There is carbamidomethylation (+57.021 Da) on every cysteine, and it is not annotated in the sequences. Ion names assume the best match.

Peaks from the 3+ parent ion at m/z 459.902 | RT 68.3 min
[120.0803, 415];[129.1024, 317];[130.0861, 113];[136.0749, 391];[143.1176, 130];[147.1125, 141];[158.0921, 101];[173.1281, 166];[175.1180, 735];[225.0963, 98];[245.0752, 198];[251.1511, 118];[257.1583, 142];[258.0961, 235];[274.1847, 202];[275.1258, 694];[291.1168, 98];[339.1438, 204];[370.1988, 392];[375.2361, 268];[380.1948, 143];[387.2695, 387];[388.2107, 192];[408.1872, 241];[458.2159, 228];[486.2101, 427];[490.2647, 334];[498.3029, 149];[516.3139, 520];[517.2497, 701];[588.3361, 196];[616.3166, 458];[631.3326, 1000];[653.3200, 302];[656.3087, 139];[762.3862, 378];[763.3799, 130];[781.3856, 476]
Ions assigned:
175.1180,y1
274.1847,y2
387.2695,y3
516.3139,y4
631.3326,y5
762.3862,y6
275.1258,b2
388.2107,b3
517.2497,b4
616.3166,b5
158.0921,y1-NH3
257.1583,y2-NH3
498.3029,y4-H2O
370.1988,b3-H2O
245.0752,internal-DE
251.1511,internal-HL
Proposed peptides: {"HHLEVMDELVR": "firm"}
Modifications: none
Molecular formula: C59H96N18O18S
Calculated mass: 1376.6871 Da
From protein: Beta-glucuronidase (Gusb, P06760)
Location: 421-431
Organism: Rattus norvegicus
Neutral mass: 1376.684 Da
Order not shown by the fragments: none

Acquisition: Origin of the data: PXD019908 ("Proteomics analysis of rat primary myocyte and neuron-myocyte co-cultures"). The specimen is from Rattus norvegicus. The study asks how sympathetic neurons affect cardiomyocyte network dynamics and conduction, using neonatal rat cardiomyocyte monocultures and sympathetic stellate neuron–cardiomyocyte co-cultures. Label-free proteomics compared co-cultures with myocyte monocultures. Only the co-culture runs are in this set. Cleaved with trypsin. Instrument: Q Exactive.